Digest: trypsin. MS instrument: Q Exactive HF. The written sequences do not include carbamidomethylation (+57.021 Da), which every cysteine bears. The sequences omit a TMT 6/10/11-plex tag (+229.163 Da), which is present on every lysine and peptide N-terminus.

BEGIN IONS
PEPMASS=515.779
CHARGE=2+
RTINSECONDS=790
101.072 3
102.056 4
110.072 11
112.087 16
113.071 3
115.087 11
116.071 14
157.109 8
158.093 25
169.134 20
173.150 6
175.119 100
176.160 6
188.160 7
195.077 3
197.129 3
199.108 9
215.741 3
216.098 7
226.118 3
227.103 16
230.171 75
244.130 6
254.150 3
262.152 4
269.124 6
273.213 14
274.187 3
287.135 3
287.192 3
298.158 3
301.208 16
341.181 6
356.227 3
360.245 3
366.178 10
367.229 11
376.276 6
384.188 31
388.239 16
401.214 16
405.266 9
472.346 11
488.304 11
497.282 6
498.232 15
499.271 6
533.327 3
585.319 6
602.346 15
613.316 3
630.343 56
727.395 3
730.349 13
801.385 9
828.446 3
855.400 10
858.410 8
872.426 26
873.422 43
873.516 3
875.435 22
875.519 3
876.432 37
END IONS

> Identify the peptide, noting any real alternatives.
ASQNPER (highly likely, 95%)

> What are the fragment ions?
101.072,immonium Q
102.056,immonium E
112.087,immonium R-NH3
157.109,y1-H2O
158.093,y1-NH3
175.119,y1
230.171,intact tag
273.213,a1
287.135,y2-NH3
301.208,b1
360.245,a2
384.188,y3-NH3
388.239,b2
401.214,y3
488.304,a3
498.232,y4-NH3
499.271,b3-NH3
602.346,a4
613.316,b4-NH3
630.343,b4
727.395,b5
730.349,y6

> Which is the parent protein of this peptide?
Large ribosomal subunit protein mL39 (Mrpl39, Q9JKF7), residues 241 to 247.

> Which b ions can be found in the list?
b1, b2, b4 and b5.